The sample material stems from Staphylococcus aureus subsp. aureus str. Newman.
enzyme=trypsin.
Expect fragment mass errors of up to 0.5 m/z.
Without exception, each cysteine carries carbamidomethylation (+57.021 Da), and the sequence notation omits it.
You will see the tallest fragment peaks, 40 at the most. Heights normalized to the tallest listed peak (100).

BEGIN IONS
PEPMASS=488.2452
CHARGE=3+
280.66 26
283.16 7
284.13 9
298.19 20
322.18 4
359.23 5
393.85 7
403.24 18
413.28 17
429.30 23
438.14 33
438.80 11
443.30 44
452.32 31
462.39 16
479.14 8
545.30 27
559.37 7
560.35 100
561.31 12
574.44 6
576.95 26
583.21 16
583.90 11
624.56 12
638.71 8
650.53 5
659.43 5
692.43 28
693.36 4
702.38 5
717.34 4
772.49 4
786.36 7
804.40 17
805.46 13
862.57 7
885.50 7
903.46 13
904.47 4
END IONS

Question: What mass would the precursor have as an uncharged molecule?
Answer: Taking the proton mass 1.00728 off the m/z and then multiplying by 3 gives 1461.714 Da.

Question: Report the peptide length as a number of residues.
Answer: The peptide has 12 residues.

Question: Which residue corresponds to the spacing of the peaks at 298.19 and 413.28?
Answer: A difference of 115.09 is observed; it matches aspartate (D), residue mass 115.03.

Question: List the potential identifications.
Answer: {"YIHSTDSVFDIR(+10.01)": "99%"}

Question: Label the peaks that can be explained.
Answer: 298.19: y2; 413.28: y3; 560.35: y4; 280.66: y4²⁺; 659.43: y5; 650.53: y11²⁺; 717.34: b6; 359.23: b6²⁺; 804.40: b7; 903.46: b8; 452.32: b8²⁺; 583.21: b10²⁺; 786.36: b7-H2O; 393.85: b7-H2O²⁺; 885.50: b8-H2O; 443.30: b8-H2O²⁺; 561.31: y4 isotope; 904.47: b8 isotope

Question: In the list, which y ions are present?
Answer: y2, y3, y4, y5 and y11.